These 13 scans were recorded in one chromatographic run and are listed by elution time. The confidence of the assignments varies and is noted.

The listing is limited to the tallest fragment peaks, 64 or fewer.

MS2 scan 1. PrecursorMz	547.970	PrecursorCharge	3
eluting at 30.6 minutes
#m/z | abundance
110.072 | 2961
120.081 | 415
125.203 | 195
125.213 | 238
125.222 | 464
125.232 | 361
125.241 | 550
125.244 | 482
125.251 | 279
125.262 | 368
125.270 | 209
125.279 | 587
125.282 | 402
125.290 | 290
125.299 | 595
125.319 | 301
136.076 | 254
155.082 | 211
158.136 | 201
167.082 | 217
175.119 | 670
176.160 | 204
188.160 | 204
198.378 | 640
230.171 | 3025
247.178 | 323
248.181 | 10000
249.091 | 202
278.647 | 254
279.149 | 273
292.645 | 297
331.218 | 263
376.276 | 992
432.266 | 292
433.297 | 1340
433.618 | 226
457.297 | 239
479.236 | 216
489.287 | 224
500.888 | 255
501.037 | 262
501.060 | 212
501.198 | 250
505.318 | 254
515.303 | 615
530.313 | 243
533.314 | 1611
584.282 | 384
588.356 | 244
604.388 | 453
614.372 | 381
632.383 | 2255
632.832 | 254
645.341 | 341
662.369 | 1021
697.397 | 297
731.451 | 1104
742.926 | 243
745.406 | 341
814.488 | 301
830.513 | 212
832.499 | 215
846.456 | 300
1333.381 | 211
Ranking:
1) [+229.1629]-TTTVVTM[+15.9949]DNGK[+229.1629] with an M+1 precursor (confidence 0.99)
Elemental formula: C63[13C]8H123N15[15N]2O24S | Monoisotopic mass: 1639.8857 Da | Cleavages seen: 9 of 10
Interpreted peaks: 230.171 (cleaved tag); 632.383 (b4); 533.314 (b3); 433.297 (y2); 731.451 (b5); 662.369 (y4); 376.276 (y1); 515.303 (b3-H2O); 604.388 (a4); 614.372 (b4-H2O); 645.341 (y4-NH3); 745.406 (y5-CH4SO); 814.488 (b6-H2O); 846.456 (y6-CH4SO); 432.266 (b2); 331.218 (b1); 505.318 (a3); 530.313 (y3-NH3); 832.499 (b6)

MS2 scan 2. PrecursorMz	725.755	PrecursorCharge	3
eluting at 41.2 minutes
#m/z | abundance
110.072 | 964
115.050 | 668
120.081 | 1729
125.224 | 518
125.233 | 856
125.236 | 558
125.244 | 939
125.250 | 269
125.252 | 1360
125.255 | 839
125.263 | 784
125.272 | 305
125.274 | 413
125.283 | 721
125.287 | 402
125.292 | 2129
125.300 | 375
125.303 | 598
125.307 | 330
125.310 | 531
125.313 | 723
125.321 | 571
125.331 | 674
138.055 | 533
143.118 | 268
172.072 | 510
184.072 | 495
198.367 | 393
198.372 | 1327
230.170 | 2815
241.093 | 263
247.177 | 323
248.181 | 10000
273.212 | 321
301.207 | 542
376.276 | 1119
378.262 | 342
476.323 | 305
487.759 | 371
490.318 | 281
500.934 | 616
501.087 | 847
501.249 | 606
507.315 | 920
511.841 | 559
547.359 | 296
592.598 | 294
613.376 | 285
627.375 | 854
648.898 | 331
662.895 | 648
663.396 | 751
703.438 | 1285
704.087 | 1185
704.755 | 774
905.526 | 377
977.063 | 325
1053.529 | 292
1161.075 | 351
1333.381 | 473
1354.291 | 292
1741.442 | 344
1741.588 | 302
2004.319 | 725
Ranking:
1) [+229.1629]-APK[+229.1629]PVAAC[+57.0215]AM[+15.9949]PVMK[+229.1629] with an M+1 precursor (confidence 0.90)
Elemental formula: C88[13C]12H171N20[15N]3O23S3 | Monoisotopic mass: 2173.2394 Da | Cleavages seen: 10 of 13
Interpreted peaks: 230.170 (cleaved tag); 703.438 (y4); 704.087 (precursor-CH4SO^3); 376.276 (y1); 507.315 (y2); 627.375 (b8^2); 663.396 (b9^2 M+1); 662.895 (b9^2); 511.841 (b6^2); 301.207 (b1); 378.262 (b3^2); 273.212 (a1); 476.323 (b5^2); 547.359 (b7^2)

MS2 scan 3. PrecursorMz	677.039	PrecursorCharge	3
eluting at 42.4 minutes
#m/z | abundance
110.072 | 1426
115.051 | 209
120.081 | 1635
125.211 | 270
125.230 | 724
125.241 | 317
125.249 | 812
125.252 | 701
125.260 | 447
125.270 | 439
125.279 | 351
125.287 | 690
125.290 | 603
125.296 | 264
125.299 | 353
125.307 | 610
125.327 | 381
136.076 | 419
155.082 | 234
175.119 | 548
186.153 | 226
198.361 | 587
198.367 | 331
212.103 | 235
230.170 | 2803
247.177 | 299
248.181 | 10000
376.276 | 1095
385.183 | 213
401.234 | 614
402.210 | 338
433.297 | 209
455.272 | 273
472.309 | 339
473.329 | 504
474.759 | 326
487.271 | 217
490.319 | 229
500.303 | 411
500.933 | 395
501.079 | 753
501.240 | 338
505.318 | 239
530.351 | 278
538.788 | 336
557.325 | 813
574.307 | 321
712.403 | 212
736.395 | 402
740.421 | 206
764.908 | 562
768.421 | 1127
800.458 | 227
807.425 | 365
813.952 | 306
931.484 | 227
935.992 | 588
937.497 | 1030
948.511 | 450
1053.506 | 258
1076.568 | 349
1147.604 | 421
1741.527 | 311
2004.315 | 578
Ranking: no peptide assigned

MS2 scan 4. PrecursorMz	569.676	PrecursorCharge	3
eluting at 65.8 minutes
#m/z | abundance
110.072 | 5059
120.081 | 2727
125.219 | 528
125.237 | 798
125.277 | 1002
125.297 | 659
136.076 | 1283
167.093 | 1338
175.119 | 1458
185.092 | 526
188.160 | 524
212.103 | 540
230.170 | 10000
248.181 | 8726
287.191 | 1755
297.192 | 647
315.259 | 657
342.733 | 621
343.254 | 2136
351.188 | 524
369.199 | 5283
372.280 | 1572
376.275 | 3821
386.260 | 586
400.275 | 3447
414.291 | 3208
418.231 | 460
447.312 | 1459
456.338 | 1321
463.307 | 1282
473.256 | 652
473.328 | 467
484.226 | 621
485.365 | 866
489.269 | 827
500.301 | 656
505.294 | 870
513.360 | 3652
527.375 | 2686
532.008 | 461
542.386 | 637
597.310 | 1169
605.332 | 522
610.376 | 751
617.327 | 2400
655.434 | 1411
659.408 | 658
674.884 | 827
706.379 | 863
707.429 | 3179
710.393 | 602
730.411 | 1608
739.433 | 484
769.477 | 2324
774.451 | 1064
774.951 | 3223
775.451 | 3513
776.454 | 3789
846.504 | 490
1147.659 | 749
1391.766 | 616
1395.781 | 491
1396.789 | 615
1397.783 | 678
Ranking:
1) [+229.1629]-GMAQLLRPFSK[+229.1629] with an M+1 precursor (confidence 0.99)
Elemental formula: C72[13C]8H134N18[15N]2O18S | Monoisotopic mass: 1705.0115 Da | Cleavages seen: 9 of 10
Interpreted peaks: 230.170 (cleaved tag); 376.275 (y1); 707.429 (y4); 120.081 (immonium F); 617.327 (b4); 287.191 (b1); 730.411 (b5); 463.307 (y2); 489.269 (b3); 610.376 (y3); 500.301 (b7^2); 846.504 (y5-NH3); 418.231 (b2)

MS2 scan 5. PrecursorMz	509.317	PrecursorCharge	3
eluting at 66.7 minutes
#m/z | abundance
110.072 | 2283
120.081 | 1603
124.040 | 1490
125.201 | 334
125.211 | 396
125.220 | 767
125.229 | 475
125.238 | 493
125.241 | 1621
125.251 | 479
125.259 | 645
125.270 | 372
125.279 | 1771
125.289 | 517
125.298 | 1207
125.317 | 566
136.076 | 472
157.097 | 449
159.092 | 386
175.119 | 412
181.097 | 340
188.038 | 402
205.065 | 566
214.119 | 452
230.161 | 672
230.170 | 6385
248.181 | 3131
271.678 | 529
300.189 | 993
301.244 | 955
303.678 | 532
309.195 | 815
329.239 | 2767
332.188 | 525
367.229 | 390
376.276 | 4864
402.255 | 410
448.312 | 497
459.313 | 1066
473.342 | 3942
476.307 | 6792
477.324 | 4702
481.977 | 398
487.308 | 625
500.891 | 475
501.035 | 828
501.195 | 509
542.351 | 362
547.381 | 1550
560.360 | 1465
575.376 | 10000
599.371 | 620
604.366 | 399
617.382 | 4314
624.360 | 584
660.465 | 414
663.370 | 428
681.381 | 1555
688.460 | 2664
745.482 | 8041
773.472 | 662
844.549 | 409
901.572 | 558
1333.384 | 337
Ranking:
1) [+229.1629]-VFVIGVGM[+15.9949]TK[+229.1629] with an M+1 precursor (confidence 0.90)
Elemental formula: C65[13C]8H123N13[15N]2O17S | Monoisotopic mass: 1523.9151 Da | Cleavages seen: 9 of 9
Interpreted peaks: 575.376 (b3); 745.482 (b5); 476.307 (b2); 230.170 (cleaved tag); 376.276 (y1); 477.324 (y2); 617.382 (y4-CH4SO); 329.239 (b1); 688.460 (b4); 120.081 (immonium F); 681.381 (y4); 547.381 (a3); 560.360 (y3-CH4SO); 459.313 (y2-H2O); 301.244 (a1); 230.161 (y2-H2O^2); 773.472 (y6-CH4SO); 624.360 (y3); 205.065 (internal GM[+15.9949]); 901.572 (b7); 303.678 (y3-H2O^2); 332.188 (y4-H2O^2); 448.312 (a2); 214.119 (internal GVG); 157.097 (internal GV); 663.370 (y4-H2O); 660.465 (a4); 844.549 (b6)

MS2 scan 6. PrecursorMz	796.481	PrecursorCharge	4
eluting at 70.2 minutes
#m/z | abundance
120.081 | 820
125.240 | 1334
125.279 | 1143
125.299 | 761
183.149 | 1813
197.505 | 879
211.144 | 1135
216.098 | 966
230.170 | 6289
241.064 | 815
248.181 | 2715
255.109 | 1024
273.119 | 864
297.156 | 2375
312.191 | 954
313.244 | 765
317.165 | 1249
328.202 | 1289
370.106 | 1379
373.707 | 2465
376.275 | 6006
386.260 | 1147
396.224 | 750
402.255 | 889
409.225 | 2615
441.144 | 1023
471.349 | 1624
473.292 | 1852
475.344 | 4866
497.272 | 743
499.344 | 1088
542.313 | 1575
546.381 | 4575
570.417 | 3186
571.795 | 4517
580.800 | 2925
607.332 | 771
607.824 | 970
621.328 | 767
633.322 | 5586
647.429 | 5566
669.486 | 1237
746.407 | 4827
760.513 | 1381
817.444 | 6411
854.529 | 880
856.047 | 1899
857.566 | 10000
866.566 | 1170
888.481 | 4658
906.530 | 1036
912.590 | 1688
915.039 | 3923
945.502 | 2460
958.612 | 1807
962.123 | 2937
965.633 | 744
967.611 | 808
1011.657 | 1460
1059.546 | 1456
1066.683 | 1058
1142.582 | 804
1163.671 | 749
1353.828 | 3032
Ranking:
1) [+229.1629]-TAAC[+57.0215]LAAGNTVVLK[+229.1629]PAQVTPLTAVK[+229.1629] with an M+1 precursor (confidence 0.99)
Elemental formula: C134[13C]12H252N33[15N]3O39S | Monoisotopic mass: 3180.8877 Da | Cleavages seen: 20 of 24
Interpreted peaks: 857.566 (y6); 817.444 (b6); 230.170 (cleaved tag); 376.275 (y1); 633.322 (b4); 647.429 (y4); 475.344 (y2); 746.407 (b5); 888.481 (b7); 546.381 (y3); 915.039 (b14^2); 570.417 (internal VLK[+229.1629]); 1353.828 (y11); 962.123 (y14^2); 945.502 (b8); 297.156 (internal PAQ); 856.047 (y12^2); 473.292 (b3); 183.149 (internal PL-CO); 958.612 (y7); 912.590 (y13^2); 471.349 (internal LK[+229.1629]); 1011.657 (y15^2); 1059.546 (b9); 760.513 (y5); 669.486 (internal VVLK[+229.1629]); 211.144 (internal PL); 906.530 (b14-NH3^2); 255.109 (internal GNT-H2O); 216.098 (internal NT); 312.191 (internal TPL); 402.255 (b2); 273.119 (internal GNT); 1142.582 (b10-H2O); 396.224 (internal PAQV); 497.272 (internal PAQVT)

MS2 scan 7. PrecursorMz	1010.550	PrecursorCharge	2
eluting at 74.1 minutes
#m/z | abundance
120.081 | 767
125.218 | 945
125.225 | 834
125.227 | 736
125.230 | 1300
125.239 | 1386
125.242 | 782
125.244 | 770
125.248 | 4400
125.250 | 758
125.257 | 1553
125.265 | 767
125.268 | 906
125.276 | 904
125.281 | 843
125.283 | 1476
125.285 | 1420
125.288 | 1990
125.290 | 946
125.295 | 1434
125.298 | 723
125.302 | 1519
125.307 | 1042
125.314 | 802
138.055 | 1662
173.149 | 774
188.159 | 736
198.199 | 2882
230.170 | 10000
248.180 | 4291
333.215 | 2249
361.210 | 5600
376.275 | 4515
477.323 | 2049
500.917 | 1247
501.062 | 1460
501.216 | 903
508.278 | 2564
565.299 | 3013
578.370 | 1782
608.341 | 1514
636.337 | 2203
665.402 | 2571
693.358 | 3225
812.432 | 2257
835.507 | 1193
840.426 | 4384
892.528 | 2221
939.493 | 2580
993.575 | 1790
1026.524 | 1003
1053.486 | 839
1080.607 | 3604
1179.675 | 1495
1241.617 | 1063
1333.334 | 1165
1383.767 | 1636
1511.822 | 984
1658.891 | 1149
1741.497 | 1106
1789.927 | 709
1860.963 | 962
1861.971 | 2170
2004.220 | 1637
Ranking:
1) [+229.1629]-MFGAGFVSTGGLSTTK[+229.1629] with an M+1 precursor (confidence 0.99)
Elemental formula: C85[13C]8H149N19[15N]2O26S | Monoisotopic mass: 2018.0912 Da | Cleavages seen: 15 of 15
Interpreted peaks: 230.170 (cleaved tag); 361.210 (b1); 376.275 (y1); 840.426 (b6); 1080.607 (y9); 693.358 (b5); 565.299 (b3); 939.493 (b7); 665.402 (y4); 508.278 (b2); 812.432 (a6); 333.215 (a1); 892.528 (y7); 636.337 (b4); 477.323 (y2); 993.575 (y8); 578.370 (y3); 1383.767 (y12); 608.341 (a4); 1179.675 (y10); 835.507 (y6); 1658.891 (y15); 1241.617 (b11); 1026.524 (b8); 1511.822 (y14); 120.081 (immonium F)

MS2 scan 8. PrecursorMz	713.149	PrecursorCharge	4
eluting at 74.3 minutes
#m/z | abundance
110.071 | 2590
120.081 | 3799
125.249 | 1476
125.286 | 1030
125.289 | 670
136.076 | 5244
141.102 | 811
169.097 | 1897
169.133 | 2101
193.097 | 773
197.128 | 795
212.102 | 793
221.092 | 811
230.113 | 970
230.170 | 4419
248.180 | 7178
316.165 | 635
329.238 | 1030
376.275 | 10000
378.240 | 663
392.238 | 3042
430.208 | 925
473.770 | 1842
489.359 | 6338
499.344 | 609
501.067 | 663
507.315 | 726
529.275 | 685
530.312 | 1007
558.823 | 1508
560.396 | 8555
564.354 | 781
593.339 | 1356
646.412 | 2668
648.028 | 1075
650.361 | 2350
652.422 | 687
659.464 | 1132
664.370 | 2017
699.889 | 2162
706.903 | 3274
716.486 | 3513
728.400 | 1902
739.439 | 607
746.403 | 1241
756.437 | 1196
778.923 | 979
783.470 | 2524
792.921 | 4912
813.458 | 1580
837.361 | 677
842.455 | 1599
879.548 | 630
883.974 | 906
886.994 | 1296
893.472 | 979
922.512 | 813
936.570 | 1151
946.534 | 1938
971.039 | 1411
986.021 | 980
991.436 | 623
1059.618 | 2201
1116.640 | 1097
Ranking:
1) [+229.1629]-VIGFHYLGPNAGEVTQGYGVAIK[+229.1629] with an M+1 precursor (confidence 0.98)
Elemental formula: C127[13C]8H208N30[15N]2O35 | Monoisotopic mass: 2847.5689 Da | Cleavages seen: 19 of 22
Interpreted peaks: 376.275 (y1); 560.396 (y3); 489.359 (y2); 136.076 (immonium Y); 792.921 (b13^2); 230.170 (cleaved tag); 120.081 (immonium F); 716.486 (y5); 392.238 (b5^2); 646.412 (b4); 110.071 (immonium H); 783.470 (b5); 1059.618 (b7); 699.889 (b11^2); 664.370 (b10^2); 946.534 (b6); 728.400 (b12^2); 473.770 (b6^2); 842.455 (b14^2); 558.823 (b8^2); 936.570 (y7); 659.464 (y4); 1116.640 (b8); 329.238 (b1); 530.312 (b7^2); 230.113 (internal TQ); 883.974 (b15-H2O^2); 221.092 (internal GY); 212.102 (internal PN); 193.097 (internal GY-CO); 879.548 (y6); 499.344 (b3)

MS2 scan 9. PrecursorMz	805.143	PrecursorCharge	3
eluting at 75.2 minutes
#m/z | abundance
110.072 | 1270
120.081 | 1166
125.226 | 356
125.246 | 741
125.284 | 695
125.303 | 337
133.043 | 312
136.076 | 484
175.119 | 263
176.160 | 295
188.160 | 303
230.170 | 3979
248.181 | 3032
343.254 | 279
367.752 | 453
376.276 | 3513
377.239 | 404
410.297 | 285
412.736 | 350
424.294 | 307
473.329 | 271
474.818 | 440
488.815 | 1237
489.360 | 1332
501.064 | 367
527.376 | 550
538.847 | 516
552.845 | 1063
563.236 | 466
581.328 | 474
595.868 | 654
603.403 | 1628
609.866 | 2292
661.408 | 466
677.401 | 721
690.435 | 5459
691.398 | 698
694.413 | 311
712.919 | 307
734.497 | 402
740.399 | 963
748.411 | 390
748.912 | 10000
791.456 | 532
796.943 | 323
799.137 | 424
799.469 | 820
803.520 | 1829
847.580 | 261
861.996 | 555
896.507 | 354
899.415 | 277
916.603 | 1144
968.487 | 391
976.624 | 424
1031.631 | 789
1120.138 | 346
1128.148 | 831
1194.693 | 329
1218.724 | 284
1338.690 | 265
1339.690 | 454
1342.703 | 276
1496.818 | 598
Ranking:
1) [+229.1629]-FK[+229.1629]LEQNYDLISNLK[+229.1629] with an M+1 precursor (confidence 0.99)
Elemental formula: C103[13C]12H185N22[15N]3O30 | Monoisotopic mass: 2411.4033 Da | Cleavages seen: 13 of 13
Interpreted peaks: 748.912 (b8^2); 690.435 (y4); 230.170 (cleaved tag); 376.276 (y1); 609.866 (b6^2); 803.520 (y5); 603.403 (y3); 489.360 (y2); 488.815 (b4^2); 120.081 (immonium F); 916.603 (y6); 552.845 (b5^2); 740.399 (b8-NH3^2); 799.469 (precursor-NH3^3 M+1); 1031.631 (y7); 691.398 (b7^2); 1496.818 (b8); 861.996 (b10^2); 136.076 (immonium Y); 367.752 (b2^2); 799.137 (precursor-NH3^3); 976.624 (b4); 377.239 (b1); 734.497 (b2); 896.507 (b11-H2O^2); 1194.693 (y8); 796.943 (b9-NH3^2); 424.294 (b3^2); 1218.724 (b6); 847.580 (b3)

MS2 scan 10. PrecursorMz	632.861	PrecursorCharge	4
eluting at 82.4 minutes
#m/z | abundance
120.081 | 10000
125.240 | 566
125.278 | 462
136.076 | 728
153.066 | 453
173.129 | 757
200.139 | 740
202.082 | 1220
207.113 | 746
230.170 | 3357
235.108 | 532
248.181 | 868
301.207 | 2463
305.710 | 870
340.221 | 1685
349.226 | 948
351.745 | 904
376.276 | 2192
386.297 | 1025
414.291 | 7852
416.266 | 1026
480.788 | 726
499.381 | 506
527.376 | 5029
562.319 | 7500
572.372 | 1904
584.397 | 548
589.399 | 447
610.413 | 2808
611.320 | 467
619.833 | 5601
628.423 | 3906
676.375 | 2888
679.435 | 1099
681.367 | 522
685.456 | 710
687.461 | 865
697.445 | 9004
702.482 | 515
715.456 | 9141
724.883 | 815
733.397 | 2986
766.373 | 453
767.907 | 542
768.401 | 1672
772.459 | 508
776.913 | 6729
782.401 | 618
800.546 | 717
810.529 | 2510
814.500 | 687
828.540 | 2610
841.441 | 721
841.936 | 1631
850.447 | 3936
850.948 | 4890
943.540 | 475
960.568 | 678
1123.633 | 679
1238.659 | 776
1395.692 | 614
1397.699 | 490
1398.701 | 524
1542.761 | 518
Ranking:
1) [+229.1629]-AIITSIFSNLDYEEIGRK[+229.1629] with an M+1 precursor (confidence 0.99)
Elemental formula: C109[13C]8H189N25[15N]2O34 | Monoisotopic mass: 2526.4099 Da | Cleavages seen: 16 of 17
Interpreted peaks: 120.081 (immonium F); 715.456 (b5); 697.445 (b5-H2O); 414.291 (b2); 562.319 (y7^2); 776.913 (y11^2); 619.833 (y8^2); 527.376 (b3); 850.948 (y12^2 M+1); 850.447 (y12^2); 628.423 (b4); 230.170 (cleaved tag); 733.397 (y10^2); 676.375 (y9^2); 610.413 (b4-H2O); 828.540 (b6); 810.529 (b6-H2O); 301.207 (b1); 376.276 (y1); 572.372 (y3-NH3); 768.401 (y11-NH3^2); 841.936 (y12-NH3^2); 202.082 (internal SN); 416.266 (y5^2); 386.297 (a2); 351.745 (y4^2); 687.461 (a5); 724.883 (y10-NH3^2); 1238.659 (y8); 207.113 (internal FS-CO); 136.076 (immonium Y); 480.788 (y6^2); 841.441 (y12-H2O^2); 800.546 (a6); 685.456 (y4-NH3); 814.500 (y5-NH3); 1123.633 (y7); 960.568 (y6); 767.907 (y11-H2O^2); 235.108 (internal FS); 702.482 (y4); 499.381 (a3); 943.540 (y6-NH3); 611.320 (y8-NH3^2); 589.399 (y3)

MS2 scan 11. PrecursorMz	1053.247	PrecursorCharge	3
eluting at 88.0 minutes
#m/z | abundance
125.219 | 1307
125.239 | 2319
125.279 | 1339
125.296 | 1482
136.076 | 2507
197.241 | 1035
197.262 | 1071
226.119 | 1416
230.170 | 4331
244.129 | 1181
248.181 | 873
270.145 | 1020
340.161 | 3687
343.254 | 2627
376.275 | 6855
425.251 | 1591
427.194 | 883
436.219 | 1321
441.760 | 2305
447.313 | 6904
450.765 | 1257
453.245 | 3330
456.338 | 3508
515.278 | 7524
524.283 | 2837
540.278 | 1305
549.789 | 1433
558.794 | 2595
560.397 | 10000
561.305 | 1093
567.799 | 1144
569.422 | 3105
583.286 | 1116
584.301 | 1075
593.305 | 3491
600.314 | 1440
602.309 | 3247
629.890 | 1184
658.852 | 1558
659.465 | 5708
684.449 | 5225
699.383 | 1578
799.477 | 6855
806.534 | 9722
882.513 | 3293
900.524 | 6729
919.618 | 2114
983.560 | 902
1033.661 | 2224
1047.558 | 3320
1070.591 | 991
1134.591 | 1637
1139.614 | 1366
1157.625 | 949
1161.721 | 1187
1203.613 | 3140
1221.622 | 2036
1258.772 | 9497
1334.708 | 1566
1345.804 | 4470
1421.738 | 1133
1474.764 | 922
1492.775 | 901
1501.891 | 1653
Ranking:
1) [+229.1629]-IILDDTM[+15.9949]SSLSAYGVSPGANIFVLAK[+229.1629] with an M+1 precursor (confidence 0.99)
Elemental formula: C137[13C]8H236N30[15N]2O43S | Monoisotopic mass: 3155.7194 Da | Cleavages seen: 23 of 25
Interpreted peaks: 560.397 (y3); 806.534 (y5); 1258.772 (y10); 447.313 (y2); 376.275 (y1); 799.477 (b5); 900.524 (b6); 659.465 (y4); 684.449 (b4); 1345.804 (y11); 230.170 (cleaved tag); 340.161 (internal PGAN); 456.338 (b2); 453.245 (internal PGANI); 1047.558 (b7); 882.513 (b6-H2O); 1203.613 (b9-H2O); 569.422 (b3); 343.254 (b1); 136.076 (immonium Y); 1033.661 (y7); 919.618 (y6); 1221.622 (b9); 1501.891 (y13); 1134.591 (b8); 1334.708 (b10); 600.314 (internal PGANIF); 226.119 (internal PGA); 1161.721 (y9); 629.890 (y10^2); 244.129 (internal GVS); 1421.738 (b11); 1070.591 (b8-CH4SO); 1157.625 (b9-CH4SO); 1474.764 (b12-H2O); 983.560 (b7-CH4SO); 1492.775 (b12)

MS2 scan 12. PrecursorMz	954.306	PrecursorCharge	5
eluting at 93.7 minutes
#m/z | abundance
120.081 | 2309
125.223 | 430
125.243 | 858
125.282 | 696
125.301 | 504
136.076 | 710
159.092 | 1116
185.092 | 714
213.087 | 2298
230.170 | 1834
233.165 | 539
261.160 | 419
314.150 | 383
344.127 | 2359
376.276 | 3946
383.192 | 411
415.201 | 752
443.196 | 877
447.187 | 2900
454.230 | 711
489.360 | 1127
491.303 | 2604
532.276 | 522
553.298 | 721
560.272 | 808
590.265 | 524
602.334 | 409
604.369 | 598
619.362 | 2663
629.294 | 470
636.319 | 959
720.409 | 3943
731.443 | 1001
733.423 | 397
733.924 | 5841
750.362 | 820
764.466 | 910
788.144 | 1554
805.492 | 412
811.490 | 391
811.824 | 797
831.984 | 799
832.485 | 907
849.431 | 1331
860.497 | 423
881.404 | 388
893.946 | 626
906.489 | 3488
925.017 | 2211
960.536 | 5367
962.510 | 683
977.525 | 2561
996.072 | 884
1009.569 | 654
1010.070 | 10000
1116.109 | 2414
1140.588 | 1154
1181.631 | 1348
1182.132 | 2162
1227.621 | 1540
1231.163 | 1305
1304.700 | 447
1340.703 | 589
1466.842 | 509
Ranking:
1) [+229.1629]-FSGDNVIFK[+229.1629]PVGEAVPDMVFLGSLPSFDLSYAWTQDK[+229.1629] with an M+3 precursor (confidence 0.99)
Elemental formula: C214[13C]12H338N45[15N]3O62S | Monoisotopic mass: 4763.4806 Da | Cleavages seen: 24 of 36
Interpreted peaks: 1010.070 (b15^2); 733.924 (b9^2); 960.536 (b14^2); 376.276 (y1); 720.409 (y4); 906.489 (y5); 447.187 (internal PSFD); 619.362 (y3); 491.303 (y2); 977.525 (y6); 1116.109 (b17^2); 344.127 (internal PDM); 120.081 (immonium F); 213.087 (internal PD); 925.017 (b13^2); 1182.132 (b18^2 M+1); 230.170 (cleaved tag); 1227.621 (y8); 1181.631 (b18^2); 849.431 (b6); 1231.163 (b19^2); 1140.588 (y7); 159.092 (immonium W); 636.319 (b4); 832.485 (b11^2 M+1); 443.196 (internal VPDM); 750.362 (b5); 560.272 (internal PSFDL); 831.984 (b11^2); 553.298 (internal PVGEAV); 185.092 (internal PS); 454.230 (internal PVGEA); 136.076 (immonium Y); 962.510 (b7); 893.946 (y13^2); 1340.703 (y9); 233.165 (internal IF-CO); 590.265 (internal PDMVF); 1466.842 (b9); 1304.700 (b20^2); 860.497 (b12^2); 261.160 (internal IF); 383.192 (internal PVGE); 602.334 (y3-NH3)

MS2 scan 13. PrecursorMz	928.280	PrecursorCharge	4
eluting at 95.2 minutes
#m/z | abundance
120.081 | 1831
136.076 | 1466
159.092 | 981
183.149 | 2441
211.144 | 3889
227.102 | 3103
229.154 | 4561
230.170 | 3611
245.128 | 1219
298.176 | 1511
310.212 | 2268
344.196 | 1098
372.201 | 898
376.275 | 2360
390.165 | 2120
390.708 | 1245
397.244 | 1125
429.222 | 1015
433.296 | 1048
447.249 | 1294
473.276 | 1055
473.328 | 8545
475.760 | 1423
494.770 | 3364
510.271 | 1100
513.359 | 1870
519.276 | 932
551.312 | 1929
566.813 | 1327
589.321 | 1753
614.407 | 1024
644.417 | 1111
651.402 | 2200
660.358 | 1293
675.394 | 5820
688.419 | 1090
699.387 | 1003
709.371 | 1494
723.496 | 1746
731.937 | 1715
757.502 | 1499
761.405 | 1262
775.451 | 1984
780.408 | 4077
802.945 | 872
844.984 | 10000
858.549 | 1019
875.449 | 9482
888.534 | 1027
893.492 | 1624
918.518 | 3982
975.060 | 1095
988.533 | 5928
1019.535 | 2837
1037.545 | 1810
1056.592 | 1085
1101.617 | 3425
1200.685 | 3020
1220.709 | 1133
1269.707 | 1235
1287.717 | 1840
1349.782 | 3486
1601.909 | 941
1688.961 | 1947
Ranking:
1) [+229.1629]-IMDATNILVSPLVYLFPEIPK[+229.1629]EDAFGK[+229.1629] with an M+2 precursor (confidence 0.99)
Elemental formula: C166[13C]12H282N33[15N]3O46S | Monoisotopic mass: 3707.0868 Da | Cleavages seen: 18 of 26
Interpreted peaks: 844.984 (y11^2); 875.449 (b6); 988.533 (b7); 675.394 (y8^2); 918.518 (y12^2); 211.144 (internal PL); 230.170 (cleaved tag); 1349.782 (y8); 1101.617 (b8); 227.102 (internal PE); 1200.685 (b9); 183.149 (internal PL-CO); 376.275 (y1); 310.212 (internal PLV); 651.402 (y4); 775.451 (y16^3); 1688.961 (y11); 1287.717 (b10); 120.081 (immonium F); 589.321 (b3); 731.937 (y9^2); 298.176 (internal SPL); 136.076 (immonium Y); 660.358 (b4); 761.405 (b5); 1269.707 (b10-H2O); 245.128 (internal FP); 397.244 (internal LVSP); 975.060 (y13^2); 1056.592 (y14^2); 473.276 (internal PLVY); 433.296 (y2); 699.387 (internal PK[+229.1629]ED)

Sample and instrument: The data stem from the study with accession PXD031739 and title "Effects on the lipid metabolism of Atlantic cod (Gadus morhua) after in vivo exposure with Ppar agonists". Species sampled: Gadus morhua. Experimental condition: material: liver. The proteins had been digested by trypsin. Instrument = Q Exactive; fragmentation = HCD.